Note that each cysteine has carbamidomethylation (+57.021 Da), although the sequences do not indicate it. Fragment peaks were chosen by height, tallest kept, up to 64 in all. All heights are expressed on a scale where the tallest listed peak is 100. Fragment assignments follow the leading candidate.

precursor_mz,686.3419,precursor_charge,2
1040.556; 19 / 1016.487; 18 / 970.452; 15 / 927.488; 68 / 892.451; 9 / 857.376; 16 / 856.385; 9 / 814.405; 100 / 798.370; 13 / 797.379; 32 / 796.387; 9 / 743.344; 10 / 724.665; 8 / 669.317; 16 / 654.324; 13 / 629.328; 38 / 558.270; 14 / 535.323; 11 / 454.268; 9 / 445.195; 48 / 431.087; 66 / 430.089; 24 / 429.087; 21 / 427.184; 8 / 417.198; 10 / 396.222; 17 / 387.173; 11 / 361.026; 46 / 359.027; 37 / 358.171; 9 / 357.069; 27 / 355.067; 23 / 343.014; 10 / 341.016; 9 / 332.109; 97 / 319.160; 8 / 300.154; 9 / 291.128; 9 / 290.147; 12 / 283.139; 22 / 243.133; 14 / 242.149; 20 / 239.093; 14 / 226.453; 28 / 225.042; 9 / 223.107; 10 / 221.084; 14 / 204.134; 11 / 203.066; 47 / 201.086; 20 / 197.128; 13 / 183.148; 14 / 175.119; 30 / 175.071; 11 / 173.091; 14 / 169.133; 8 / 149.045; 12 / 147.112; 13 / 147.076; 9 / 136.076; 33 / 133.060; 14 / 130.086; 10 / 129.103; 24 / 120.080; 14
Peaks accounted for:
175.119: y1
290.147: y2
629.328: y5
814.405: y7
927.488: y8
1040.556: y9
203.066: b2
332.109: b3
445.195: b4
558.270: b5
743.344: b7
796.387: y7-H2O
797.379: y7-NH3
427.184: b4-H2O
669.317: b6-NH3
175.071: a2
417.198: a4
242.149: LQ internal
243.133: EL internal
283.139: QGP internal
396.222: LQGP internal
Putative IDs:
  SDELLQGPLEDR 99%
PTMs: none
Molecular formula: C57H94N16O23
Calculated monoisotopic mass: 1370.6678 Da
Share of listed intensity explained: 47%
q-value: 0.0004
Residues the ladder does not order: S1-D2, Q6-G7, P8-E10

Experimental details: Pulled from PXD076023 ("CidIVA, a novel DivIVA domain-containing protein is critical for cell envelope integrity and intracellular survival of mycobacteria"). Sample details: organism: Mycobacterium smegmatis; material: cell lysate immunoprecipitate; treatment: anti-FLAG pull-down; time: 12 h growth. Digestion of the proteins employed trypsin. The spectra come from orbitrap, and fragmentation was by HCD.